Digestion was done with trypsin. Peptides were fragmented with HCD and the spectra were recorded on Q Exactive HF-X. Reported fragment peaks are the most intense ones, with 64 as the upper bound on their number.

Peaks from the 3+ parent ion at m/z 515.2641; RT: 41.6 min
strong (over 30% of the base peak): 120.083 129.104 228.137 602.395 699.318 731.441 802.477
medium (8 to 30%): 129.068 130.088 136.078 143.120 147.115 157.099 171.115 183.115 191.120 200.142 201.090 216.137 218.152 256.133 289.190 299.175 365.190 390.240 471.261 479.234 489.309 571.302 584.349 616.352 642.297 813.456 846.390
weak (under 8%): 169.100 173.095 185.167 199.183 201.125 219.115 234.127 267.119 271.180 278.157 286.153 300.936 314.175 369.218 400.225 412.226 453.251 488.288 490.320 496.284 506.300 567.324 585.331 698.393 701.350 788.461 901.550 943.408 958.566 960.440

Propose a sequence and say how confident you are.
SKSPALNFGYNSMK
Confidence in the match: 0.99
Close rivals: -

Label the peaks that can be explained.
147.12 y1
278.16 y2
365.19 y3
479.23 y4
642.30 y5
699.32 y6
846.39 y7
960.44 y8
216.14 b2
400.23 b4
471.26 b5
584.35 b6
698.39 b7
129.10 y1-H2O
130.09 y1-NH3
943.41 y8-NH3
453.25 b5-H2O
567.32 b6-NH3
256.13 internal-SPA
369.22 internal-SPAL
120.08 immonium F
136.08 immonium Y
Probably co-isolated: AGVAEIVTAAK, charge 2, m/z 515.31; its peaks: b2 129.07, y2 218.15, b3 228.14, y3 289.19, b4 299.18, y4 390.24, y5 489.31, y6 602.40, y7 731.44, y8 802.48, y9 901.55, y10 958.57